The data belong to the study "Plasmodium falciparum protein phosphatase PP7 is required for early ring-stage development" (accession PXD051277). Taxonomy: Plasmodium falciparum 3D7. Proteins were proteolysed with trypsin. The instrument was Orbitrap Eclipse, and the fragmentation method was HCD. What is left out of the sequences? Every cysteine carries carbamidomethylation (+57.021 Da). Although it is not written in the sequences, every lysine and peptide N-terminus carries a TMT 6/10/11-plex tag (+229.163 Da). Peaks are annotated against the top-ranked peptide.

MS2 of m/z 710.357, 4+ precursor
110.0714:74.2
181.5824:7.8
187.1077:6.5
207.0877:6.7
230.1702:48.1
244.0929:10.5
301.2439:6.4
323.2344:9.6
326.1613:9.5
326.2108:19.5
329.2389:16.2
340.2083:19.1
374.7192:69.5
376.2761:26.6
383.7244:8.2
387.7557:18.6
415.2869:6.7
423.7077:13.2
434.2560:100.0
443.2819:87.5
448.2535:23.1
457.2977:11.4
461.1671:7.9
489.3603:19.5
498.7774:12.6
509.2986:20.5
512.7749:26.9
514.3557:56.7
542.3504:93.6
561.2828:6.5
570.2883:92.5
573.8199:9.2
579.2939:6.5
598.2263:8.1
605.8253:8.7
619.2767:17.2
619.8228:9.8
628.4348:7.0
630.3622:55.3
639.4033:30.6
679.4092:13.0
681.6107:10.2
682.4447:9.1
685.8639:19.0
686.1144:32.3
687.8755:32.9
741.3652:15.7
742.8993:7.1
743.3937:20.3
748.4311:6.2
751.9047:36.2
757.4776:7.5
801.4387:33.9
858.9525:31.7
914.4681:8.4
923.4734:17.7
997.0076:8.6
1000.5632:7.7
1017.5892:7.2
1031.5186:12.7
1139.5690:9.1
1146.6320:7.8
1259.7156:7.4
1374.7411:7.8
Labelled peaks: 376.2761 y(1), 489.3603 y(2), 323.2344 y(3)++, 387.7557 y(4)++, 1017.5892 y(6), 509.2986 y(6)++, 1146.6320 y(7), 573.8199 y(7)++, 1259.7156 y(8), 630.3622 y(8)++, 1374.7411 y(9), 687.8755 y(9)++, 751.9047 y(10)++, 801.4387 y(11)++, 858.9525 y(12)++, 923.4734 y(13)++, 997.0076 y(14)++, 329.2389 b(1), 443.2819 b(2), 542.3504 b(3), 679.4092 b(4), 340.2083 b(4)++, 423.7077 b(5)++, 619.2767 b(8)++, 628.4348 y(3)-NH3, 757.4776 y(4)-NH3, 1000.5632 y(6)-NH3, 742.8993 y(10)-H2O++, 743.3937 y(10)-NH3++, 914.4681 y(13)-H2O++, 1031.5186 y(15)-H3PO4++, 748.4311 b(5)-H3PO4, 374.7192 b(5)-H3PO4++, 448.2535 b(6)-H3PO4++, 512.7749 b(7)-H3PO4++, 1139.5690 b(8)-H3PO4, 570.2883 b(8)-H3PO4++, 619.8228 b(9)-H3PO4++, 741.3652 b(11)-H3PO4++, 301.2439 a(1), 415.2869 a(2), 514.3557 a(3), 685.8639 precursor-H3PO4++++, 244.0929 internal QD, 110.0714 imm H, 230.1702 cleaved tag, 686.1144 precursor-H3PO4++++ M+1
Best hit: VNVHS(+79.97)FEDVQDLENEERLK
Posterior probability: 99%
Elemental formula: C114[13C]8H195N30[15N]2O43P
Calculated monoisotopic mass: 2837.4002 Da
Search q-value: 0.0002
Protein's organism: Plasmodium falciparum
Neutral mass: 2837.399 Da
Order not fixed by the main ion series: N14-E15